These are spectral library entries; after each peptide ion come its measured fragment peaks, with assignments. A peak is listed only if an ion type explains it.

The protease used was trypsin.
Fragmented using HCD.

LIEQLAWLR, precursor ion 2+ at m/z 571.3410
157.133	1	int. LA-CO
159.091	2	imm W
175.119	11	y1
185.128	2	int. LA
199.180	59	a2
215.139	3	int. IE-CO
227.175	19	b2
240.098	5	int. EQ-H2O
242.150	1	int. QL
243.134	3	int. IE
258.108	4	int. EQ
271.176	2	y2-NH3
288.203	7	y2
353.181	5	int. IEQ-H2O
356.218	4	b3
371.192	4	int. IEQ
442.230	1	int. EQLA
457.255	2	y3-NH3
474.282	15	y3
484.276	3	b4
545.319	29	y4
658.402	26	y5
769.434	4	y6-NH3
786.460	30	y6
897.488	11	y7-H2O
915.503	100	y7
1028.586	9	y8
How sure: high